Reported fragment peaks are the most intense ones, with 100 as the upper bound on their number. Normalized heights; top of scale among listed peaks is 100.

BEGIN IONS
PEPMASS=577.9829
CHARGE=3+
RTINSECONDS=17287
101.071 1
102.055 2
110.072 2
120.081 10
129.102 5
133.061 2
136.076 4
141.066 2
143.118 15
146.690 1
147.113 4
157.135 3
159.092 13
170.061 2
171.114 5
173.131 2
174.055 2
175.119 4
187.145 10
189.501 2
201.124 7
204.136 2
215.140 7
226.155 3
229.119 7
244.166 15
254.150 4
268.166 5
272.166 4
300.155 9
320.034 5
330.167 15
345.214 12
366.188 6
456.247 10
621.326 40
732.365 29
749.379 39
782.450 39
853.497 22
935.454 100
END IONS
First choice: GITIDIALWQFETPK
Match probability: 99%
PTMs: none
Formula: C82H126N18O23
Share of listed intensity explained: 55%
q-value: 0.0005
Residues whose order the peaks leave open: G1-I2, T3-W9, F11-E12
Matched peaks: 101.071 [imm(Q)], 102.055 [imm(E)], 120.081 [imm(F)], 129.102 [y1-18], 143.118 [a2], 147.113 [y1], 159.092 [imm(W)], 171.114 [b2], 187.145 [internal-IT-28], 215.140 [internal-IT], 226.155 [y2-18], 229.119 [y4-17^2], 244.166 [y2], 254.150 [b3-18], 300.155 [internal-DIA], 330.167 [internal-TID], 345.214 [y3], 366.188 [y6-18^2], 456.247 [y4-18], 621.326 [y5], 732.365 [y6-17], 749.379 [y6]

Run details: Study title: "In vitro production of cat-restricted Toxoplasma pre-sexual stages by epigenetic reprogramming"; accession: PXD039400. Species in the dataset: Homo sapiens and Toxoplasma gondii RH. Conditions of this sample: strain: RH AP2XII-1 mAID / AP2XI-2 mAID; material: infected human foreskin fibroblast cells; genotype: AP2XII-1 and AP2XI-2 conditional double knockdown (auxin-inducible degron); treatment: indole-3-acetic acid (AP2 depletion); time: 48 h; medium: DMEM with 10% fetal bovine serum. Enzyme: trypsin. MS/MS acquired on Q Exactive HF.